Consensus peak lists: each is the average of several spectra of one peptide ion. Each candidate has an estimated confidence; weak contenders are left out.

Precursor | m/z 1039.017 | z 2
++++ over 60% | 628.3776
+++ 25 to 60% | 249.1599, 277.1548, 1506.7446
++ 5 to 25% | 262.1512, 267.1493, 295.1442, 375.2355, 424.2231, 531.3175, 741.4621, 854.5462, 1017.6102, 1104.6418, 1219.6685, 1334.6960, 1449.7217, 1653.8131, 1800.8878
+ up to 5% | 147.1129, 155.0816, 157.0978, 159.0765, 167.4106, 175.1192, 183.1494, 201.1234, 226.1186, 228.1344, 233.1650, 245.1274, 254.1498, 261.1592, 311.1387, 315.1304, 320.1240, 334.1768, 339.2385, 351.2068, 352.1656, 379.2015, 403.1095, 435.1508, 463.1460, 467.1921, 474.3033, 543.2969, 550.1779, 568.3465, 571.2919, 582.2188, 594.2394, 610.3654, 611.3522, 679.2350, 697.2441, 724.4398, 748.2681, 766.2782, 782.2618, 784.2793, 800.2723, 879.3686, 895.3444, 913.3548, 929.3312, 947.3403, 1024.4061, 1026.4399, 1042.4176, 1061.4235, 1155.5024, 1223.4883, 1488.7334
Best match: YIFFGDDDSYLLPGVISR 0.99
Modified residues: none; Monoisotopic mass: 2076.0204 Da; Intensity explained: 85%; Order not shown by the fragments: Y1-I2, P13-G14
Peak annotations: y1 175.1192; y2 262.1512; y3 375.2355; y4 474.3033; y6 628.3776; y7 741.4621; y8 854.5462; y9 1017.6102; y10 1104.6418; y11 1219.6685; y12 1334.6960; y13 1449.7217; y14 1506.7446; y15 1653.8131; y16 1800.8878; b2 277.1548; b3 424.2231; b4 571.2919; b10 1223.4883; y2-NH3 245.1274; y6-H2O 610.3654; y6-NH3 611.3522; y7-NH3 724.4398; y14-H2O 1488.7334; b9-H2O 1042.4176; a2 249.1599; a4 543.2969; internal-PG 155.0816; internal-GV 157.0978; internal-IS 201.1234; internal-IF-CO 233.1650; internal-PGV 254.1498; internal-IF 261.1592; internal-FF-CO 267.1493; internal-FF 295.1442; internal-FGD 320.1240; internal-FFG 352.1656; internal-GDDD 403.1095; internal-FGDD 435.1508; internal-FFGD 467.1921

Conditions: Taxonomy: Escherichia coli. The method of fragmentation was HCD.